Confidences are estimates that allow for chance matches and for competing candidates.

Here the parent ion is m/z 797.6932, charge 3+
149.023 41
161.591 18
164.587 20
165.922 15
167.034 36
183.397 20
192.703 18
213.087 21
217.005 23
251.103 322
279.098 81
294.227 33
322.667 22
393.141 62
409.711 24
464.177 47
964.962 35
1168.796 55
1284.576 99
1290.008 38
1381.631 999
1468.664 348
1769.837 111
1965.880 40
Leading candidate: DYNASASTISPPSSMEEDKFSK (0.90)
PTMs: none
Calculated mass: 2390.0584 Da
Error: -0.3 ppm
Matched intensity: 82%
Bond coverage: 7 of 21
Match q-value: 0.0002
Protein match: Microtubule-associated protein 1B (Map1b, P14873)
Position in protein: 1195-1216
Neutral mass: 2390.058 Da
Fragment annotation:
a2	251.103
b2	279.098
b3	393.141
b4	464.177
y11	1284.576
y12	1381.631
y13	1468.664
y16	1769.837

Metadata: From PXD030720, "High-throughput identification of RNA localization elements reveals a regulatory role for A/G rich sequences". In terms of species, the sample is from Mus musculus. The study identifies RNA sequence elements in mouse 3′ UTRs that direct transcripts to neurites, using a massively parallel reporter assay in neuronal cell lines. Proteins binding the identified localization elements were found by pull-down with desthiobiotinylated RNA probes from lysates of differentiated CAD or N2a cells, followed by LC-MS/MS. Experimental condition: material: RNA pull-down eluate from differentiated neuronal cell lysate; extract: desthiobiotinylated RNA affinity purification. Protease for the digest: trypsin. These spectra were measured on Q Exactive HF. These are deconvoluted peaks, so an ion of higher charge, the precursor included, can appear at its 1+ m/z.